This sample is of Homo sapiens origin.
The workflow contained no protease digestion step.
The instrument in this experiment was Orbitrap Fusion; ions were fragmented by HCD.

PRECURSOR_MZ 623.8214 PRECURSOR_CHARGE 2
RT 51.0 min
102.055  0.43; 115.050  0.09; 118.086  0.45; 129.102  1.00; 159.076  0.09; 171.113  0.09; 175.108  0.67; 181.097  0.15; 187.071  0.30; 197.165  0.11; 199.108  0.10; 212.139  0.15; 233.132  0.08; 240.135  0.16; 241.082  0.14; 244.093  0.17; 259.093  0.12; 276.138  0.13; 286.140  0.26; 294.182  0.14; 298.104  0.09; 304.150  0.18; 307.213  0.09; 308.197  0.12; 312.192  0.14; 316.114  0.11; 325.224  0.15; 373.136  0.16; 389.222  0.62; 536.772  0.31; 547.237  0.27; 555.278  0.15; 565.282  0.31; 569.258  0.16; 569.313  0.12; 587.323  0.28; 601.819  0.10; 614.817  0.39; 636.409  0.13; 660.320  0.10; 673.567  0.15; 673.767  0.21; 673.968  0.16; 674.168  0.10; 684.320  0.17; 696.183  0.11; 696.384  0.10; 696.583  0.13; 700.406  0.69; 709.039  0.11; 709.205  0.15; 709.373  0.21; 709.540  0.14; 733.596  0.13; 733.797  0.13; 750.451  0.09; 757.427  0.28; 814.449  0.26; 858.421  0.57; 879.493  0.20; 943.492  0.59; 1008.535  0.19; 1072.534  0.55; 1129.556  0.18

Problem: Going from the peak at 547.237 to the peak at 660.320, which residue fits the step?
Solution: They sit 113.083 apart, and that matches leucine or isoleucine (L/I) (residue mass 113.084).

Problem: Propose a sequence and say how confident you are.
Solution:
#1 KM(ox)LPTLGGEEGV 99%

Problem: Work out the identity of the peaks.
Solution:
118.086: y(1)
175.108: y(2)
304.150: y(3)
547.237: y(6)
660.320: y(7)
858.421: y(9)
276.138: b(2)
389.222: b(3)
587.323: b(5)
700.406: b(6)
757.427: b(7)
814.449: b(8)
943.492: b(9)
1072.534: b(10)
536.772: b(10)^2+
1129.556: b(11)
565.282: b(11)^2+
286.140: y(3)-18
212.139: b(2)-64
325.224: b(3)-64
569.313: b(5)-18
636.409: b(6)-64
750.451: b(8)-64
879.493: b(9)-64
1008.535: b(10)-64
614.817: p-18^2+
115.050: internal GG
159.076: internal GE-28
171.113: internal LG
181.097: internal PT-18
187.071: internal GE
199.108: internal PT
241.082: internal EE-18
244.093: internal GGE
259.093: internal EE
294.182: internal LPT-18
298.104: internal GEE-18
312.192: internal LPT
316.114: internal GEE
373.136: internal GGEE
555.278: internal PTLGGE
102.055: E immonium